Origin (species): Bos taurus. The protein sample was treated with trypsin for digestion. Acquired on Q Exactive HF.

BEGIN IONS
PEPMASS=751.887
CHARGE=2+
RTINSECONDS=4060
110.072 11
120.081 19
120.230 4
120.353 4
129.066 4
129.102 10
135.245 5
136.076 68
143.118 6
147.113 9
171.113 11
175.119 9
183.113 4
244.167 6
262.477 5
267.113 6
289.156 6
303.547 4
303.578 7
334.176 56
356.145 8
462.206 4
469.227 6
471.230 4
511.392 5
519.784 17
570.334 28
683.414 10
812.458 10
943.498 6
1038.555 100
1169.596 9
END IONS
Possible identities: {"GLYMPEELPQLGR": 0.99}
PTMs: none
Theoretical neutral mass: 1501.7599 Da
Explained intensity: 73%
Backbone bonds with an ion: 7 of 12
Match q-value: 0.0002
Source protein: Threonine synthase-like 2 (THNSL2, A0AAA9S0R8)
Protein positions: 41-53
Neutral mass: 1501.759 Da
Specificity: one end was not made by the enzyme
Stretches of unproven order: G1-L2, P5-E6, P9-G12
Annotation: 1038.56 -> y_9, 136.08 -> imm Y, 334.18 -> b_3, 570.33 -> y_5, 519.78 -> y_9 2+, 171.11 -> b_2, 683.41 -> y_6, 812.46 -> y_7, 1169.60 -> y_10, 175.12 -> y_1, 356.15 -> internal-PEE, 469.23 -> internal-PEEL, 143.12 -> a_2